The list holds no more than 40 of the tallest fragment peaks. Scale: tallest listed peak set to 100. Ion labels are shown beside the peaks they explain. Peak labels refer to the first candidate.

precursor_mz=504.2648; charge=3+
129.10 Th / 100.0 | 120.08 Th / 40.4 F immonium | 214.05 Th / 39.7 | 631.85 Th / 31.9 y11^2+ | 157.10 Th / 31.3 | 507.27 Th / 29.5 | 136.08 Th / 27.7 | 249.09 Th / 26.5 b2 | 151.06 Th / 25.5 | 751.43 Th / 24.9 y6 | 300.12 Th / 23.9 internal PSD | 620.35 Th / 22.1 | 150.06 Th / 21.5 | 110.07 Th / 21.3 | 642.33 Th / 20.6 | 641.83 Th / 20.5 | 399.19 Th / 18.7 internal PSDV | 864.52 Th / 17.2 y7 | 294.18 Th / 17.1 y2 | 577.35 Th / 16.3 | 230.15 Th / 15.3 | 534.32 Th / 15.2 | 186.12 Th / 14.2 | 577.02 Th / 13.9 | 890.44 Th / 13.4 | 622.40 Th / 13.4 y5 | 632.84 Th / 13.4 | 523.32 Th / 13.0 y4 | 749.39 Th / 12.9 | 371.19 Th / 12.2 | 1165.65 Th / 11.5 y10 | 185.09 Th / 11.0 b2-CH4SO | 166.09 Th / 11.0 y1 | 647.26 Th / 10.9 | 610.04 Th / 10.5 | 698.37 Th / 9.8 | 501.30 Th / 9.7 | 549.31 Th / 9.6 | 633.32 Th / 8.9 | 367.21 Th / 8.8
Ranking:
1. TM[Oxidation]PSDVLEVTKKF (0.99)
Mods: oxidation on M2
Monoisotopic mass: 1509.7749 Da
Error: -1.5 ppm
Bond coverage: 8 of 12
Protein's organism: Homo sapiens

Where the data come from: The study's record names Escherichia coli and Homo sapiens. Experimental condition: strain: A549; material: cells. Protease: none. MS/MS on Orbitrap Exploris 480, fragmentation by HCD.